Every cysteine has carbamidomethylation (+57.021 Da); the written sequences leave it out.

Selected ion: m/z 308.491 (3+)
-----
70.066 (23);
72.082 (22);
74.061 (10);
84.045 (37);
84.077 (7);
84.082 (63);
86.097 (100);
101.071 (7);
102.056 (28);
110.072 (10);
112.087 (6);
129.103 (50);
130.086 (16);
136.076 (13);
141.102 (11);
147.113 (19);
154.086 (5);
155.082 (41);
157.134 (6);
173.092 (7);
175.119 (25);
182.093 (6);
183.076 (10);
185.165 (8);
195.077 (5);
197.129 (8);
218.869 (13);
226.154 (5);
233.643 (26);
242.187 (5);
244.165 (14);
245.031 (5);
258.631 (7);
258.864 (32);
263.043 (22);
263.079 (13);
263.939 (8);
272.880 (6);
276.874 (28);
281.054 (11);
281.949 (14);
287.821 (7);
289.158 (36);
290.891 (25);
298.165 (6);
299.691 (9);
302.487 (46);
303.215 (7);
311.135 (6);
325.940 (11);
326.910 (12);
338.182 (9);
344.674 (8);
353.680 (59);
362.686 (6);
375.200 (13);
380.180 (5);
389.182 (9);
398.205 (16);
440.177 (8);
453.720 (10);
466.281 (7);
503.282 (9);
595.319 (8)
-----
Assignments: y1 +K 147.113 | y1++ 74.061 | y2 +R 303.215 | y3 +Y 466.281 | y3++ 233.643 | y4 +E 595.319 | y4++ 298.165 | y5++ +E 362.686 | y6++ +A 398.205 | b6++ 389.182 | y1-H2O 129.103 | y1-NH3 130.086 | y4-H2O++ 289.158 | y5-H2O++ 353.680 | b2-H2O 182.093 | b2-NH3 183.076 | b3-H2O 311.135 | b4-H2O 440.177 | b6-H2O++ 380.180 | a1 101.071 | prec-H2O+++ 302.487 | imm. E-H2O 84.045 | imm. K-NH3 84.082 | imm. E 102.056 | imm. R-NH3 112.087 | imm. Y 136.076
Peptide matches:
1) QAEEYRK, 99%
Mods: none
Calculated mass: 922.4508 Da
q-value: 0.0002
Protein match: RNA polymerase-associated protein CTR9 (CTR9, P89105)
Protein positions: 942-948

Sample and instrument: Sample organism: Saccharomyces cerevisiae. FLAG-tagged Xrn1 interactome affinity purified from yeast, separated by SDS-PAGE, in-gel trypsin digestion, LC-MS/MS on Q Exactive. Recorded for this sample: treatment: anti-FLAG pull-down (bait Xrn1-FLAG); extract: SDS-PAGE in-gel tryptic digest. Digested with trypsin. Fragmentation: HCD; instrument: Q Exactive.